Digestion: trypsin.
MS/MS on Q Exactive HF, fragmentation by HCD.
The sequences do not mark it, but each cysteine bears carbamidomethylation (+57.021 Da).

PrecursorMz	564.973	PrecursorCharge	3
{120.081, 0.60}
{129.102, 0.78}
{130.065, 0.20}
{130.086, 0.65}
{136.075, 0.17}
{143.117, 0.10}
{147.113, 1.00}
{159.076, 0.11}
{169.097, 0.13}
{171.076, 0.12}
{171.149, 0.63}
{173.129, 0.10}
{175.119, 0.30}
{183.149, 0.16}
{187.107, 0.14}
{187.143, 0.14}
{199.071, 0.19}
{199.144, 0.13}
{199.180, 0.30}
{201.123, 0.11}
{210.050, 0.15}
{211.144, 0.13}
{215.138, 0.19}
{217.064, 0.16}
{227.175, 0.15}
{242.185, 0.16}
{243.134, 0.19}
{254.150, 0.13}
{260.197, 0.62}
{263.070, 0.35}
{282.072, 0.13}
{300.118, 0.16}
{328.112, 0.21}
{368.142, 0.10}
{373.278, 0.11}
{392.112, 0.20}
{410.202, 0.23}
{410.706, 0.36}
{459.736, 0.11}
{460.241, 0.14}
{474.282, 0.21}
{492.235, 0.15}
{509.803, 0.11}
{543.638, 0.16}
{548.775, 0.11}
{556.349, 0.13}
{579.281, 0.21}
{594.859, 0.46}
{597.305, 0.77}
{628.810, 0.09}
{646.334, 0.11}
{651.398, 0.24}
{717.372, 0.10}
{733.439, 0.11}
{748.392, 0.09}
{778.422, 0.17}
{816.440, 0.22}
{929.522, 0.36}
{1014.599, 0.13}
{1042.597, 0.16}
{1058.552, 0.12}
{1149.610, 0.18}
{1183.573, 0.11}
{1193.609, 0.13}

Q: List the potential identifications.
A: M(ox)DELGLFRGDAVILK 99%

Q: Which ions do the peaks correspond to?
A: immonium F (120.081); y_1-H2O (129.102); y_1-NH3 (130.086); y_1 (147.113); y_3^2 (187.143); b_2-CH4SO (199.071); y_2-H2O (242.185); y_2 (260.197); b_2 (263.070); b_3-CH4SO (328.112); y_3 (373.278); b_3 (392.112); internal GLFR (474.282); y_9^2 (509.803); precursor-CH4SO^3 (543.638); y_11^2 (594.859); y_12^2 (651.398)

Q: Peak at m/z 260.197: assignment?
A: The peak at m/z 260.197 belongs to y_2, i.e. the last 2 residues (LK), charge 1+.

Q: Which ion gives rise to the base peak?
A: The peak at m/z 147.113 is assigned to y_1, which represents the last residue (K), charge 1+.

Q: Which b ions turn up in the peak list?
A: b2 and b3.

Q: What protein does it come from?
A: Transitional endoplasmic reticulum ATPase homolog 1 (cdc-48.1, P54811, Caenorhabditis elegans), residues 52 to 66.